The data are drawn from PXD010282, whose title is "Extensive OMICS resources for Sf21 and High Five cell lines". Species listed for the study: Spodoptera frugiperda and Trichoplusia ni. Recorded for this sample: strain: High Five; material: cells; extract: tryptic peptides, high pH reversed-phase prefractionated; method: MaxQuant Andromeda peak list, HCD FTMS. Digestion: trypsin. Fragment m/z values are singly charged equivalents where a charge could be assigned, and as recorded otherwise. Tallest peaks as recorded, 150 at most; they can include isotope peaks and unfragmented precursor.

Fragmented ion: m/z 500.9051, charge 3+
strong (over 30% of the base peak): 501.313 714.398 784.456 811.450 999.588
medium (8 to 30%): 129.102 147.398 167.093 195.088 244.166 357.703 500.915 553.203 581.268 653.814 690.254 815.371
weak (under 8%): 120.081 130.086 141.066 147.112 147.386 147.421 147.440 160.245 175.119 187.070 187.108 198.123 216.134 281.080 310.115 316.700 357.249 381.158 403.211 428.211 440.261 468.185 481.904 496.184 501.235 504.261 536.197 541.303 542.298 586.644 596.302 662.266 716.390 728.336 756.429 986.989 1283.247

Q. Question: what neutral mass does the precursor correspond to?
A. Take the m/z, subtract 1.00728, multiply what remains by 3, and you get 1499.693 Da.

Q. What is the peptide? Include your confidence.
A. GHDAGDHPPITPMR
Probability: 99%
Could also be: -

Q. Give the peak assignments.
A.
| m/z | ion |
|---|---|
| 175.119 | y1 |
| 403.211 | y3 |
| 504.261 | y4 |
| 714.398 | y6 |
| 357.703 | y6++ |
| 811.450 | y7 |
| 596.302 | y11++ |
| 653.814 | y12++ |
| 195.088 | b2 |
| 310.115 | b3 |
| 553.203 | b6 |
| 690.254 | b7 |
| 167.093 | a2 |
| 662.266 | a7 |
| 187.070 | int DA |

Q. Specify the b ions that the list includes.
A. b2, b3, b6 and b7.

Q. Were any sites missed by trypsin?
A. No missed cleavages.

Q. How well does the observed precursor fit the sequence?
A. Since the calculated m/z is 500.9053, the error works out to -0.3 ppm.

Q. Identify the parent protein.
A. DNA topoisomerase (LOC118271172, A0A9R0D763, Spodoptera frugiperda), residues 380 to 393 (shared; other genes: 2).